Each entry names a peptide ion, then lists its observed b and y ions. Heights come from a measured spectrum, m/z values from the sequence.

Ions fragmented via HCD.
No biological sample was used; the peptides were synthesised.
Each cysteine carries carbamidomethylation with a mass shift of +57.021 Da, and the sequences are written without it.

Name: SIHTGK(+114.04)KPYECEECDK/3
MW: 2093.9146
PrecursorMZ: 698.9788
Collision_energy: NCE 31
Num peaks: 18
147.113 8 y1+
201.123 8 b2+
338.182 42 b3+
422.170 9 y3+
439.230 11 b4+
563.804 6 b9++
615.226 17 y9++
679.274 11 y10++
680.256 9 y5+
800.343 9 y11++
828.853 42 y12++
840.286 21 y6+
866.484 11 b7+
879.377 100 y13++
947.907 57 y14++
969.329 17 y7+
1132.392 8 y8+
1229.445 49 y9+

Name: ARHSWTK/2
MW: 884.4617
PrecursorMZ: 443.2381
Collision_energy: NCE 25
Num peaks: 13
147.113 60 y1+
228.146 11 b2+
248.160 45 y2+
319.662 17 b5++
365.204 8 b3+
370.185 17 b6++
407.720 3 y6++
434.240 100 y3+
452.236 16 b4+
521.272 8 y4+
638.316 66 b5+
658.331 15 y5+
739.363 62 b6+

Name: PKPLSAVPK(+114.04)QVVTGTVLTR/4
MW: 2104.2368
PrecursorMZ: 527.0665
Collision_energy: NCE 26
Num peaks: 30
175.119 2 y1+
226.155 5 b2+
244.663 2 y4++
276.167 5 y2+
297.684 3 b6++
323.698 1 y6++
347.218 18 b7++
374.222 4 y7++
389.251 20 y3+
420.587 3 b11+++
423.756 2 y8++
453.610 1 b12+++
488.319 11 y4+
523.324 2 b5+
580.843 4 b10++
589.367 8 y5+
594.361 17 b6+
630.377 16 b11++
646.388 23 y6+
658.388 4 y11++
679.911 8 b12++
693.429 27 b7+
706.915 100 y12++
730.435 7 b13++
747.436 42 y7+
756.449 3 y13++
758.946 4 b14++
809.470 7 b15++
846.504 6 y8+
945.573 2 y9+

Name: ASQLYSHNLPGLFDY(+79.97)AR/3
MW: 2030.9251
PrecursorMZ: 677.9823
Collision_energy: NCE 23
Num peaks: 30
159.076 3 b2+
287.135 6 b3+
376.144 14 y5++
400.219 5 b4+
432.686 4 y6++
451.212 7 b8++
489.186 5 y3+
507.754 18 b9++
509.723 100 y8++
556.280 4 b10++
566.265 2 y9++
584.791 14 b11++
604.213 20 y4+
641.333 11 b12++
691.816 3 y11++
714.867 2 b13++
735.332 9 y12++
751.281 47 y5+
816.864 27 y13++
864.365 6 y6+
873.406 25 y14++
901.416 14 b8+
921.387 18 y7+
929.414 5 b16++
937.435 3 y15++
980.951 2 y16++
1014.500 50 b9+
1018.439 49 y8+
1168.575 10 b11+
1281.659 6 b12+

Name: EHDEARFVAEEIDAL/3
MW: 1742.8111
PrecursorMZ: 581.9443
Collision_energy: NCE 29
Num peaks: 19
132.102 56 y1+
203.139 27 y2+
267.109 20 b2+
318.166 3 y3+
382.136 5 b3+
443.196 3 b7++
492.730 9 b8++
511.178 2 b4+
528.249 14 b9++
592.770 33 b10++
657.291 100 b11++
713.833 11 b12++
738.317 1 b6+
771.347 66 b13++
806.866 12 b14++
984.453 11 b8+
1055.490 6 b9+
1184.533 7 b10+
1313.576 11 b11+

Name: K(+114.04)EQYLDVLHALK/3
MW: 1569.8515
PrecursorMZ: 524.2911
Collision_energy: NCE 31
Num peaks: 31
147.113 27 y1+
234.650 13 y4++
250.627 2 b3++
260.197 11 y2+
291.192 17 y5++
331.234 25 y3+
332.158 4 b4++
340.726 29 y6++
372.188 18 b2+
388.701 3 b5++
398.240 19 y7++
446.214 7 b6++
454.782 14 y8++
468.293 65 y4+
495.748 2 b7++
500.246 42 b3+
581.377 69 y5+
600.343 9 y10++
620.820 12 b9++
656.338 24 b10++
663.310 83 b4+
664.864 13 y11++
680.445 38 y6+
712.880 6 b11++
776.394 10 b5+
795.472 100 y7+
891.421 34 b6+
908.556 20 y8+
990.489 12 b7+
1071.620 7 y9+
1103.573 5 b8+

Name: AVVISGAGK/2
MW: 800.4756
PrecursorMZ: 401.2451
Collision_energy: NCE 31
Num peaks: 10
147.113 11 y1+
171.113 58 b2+
204.134 30 y2+
270.181 11 b3+
275.171 14 y3+
332.193 26 y4+
419.225 100 y5+
532.309 61 y6+
631.377 83 y7+
730.446 2 y8+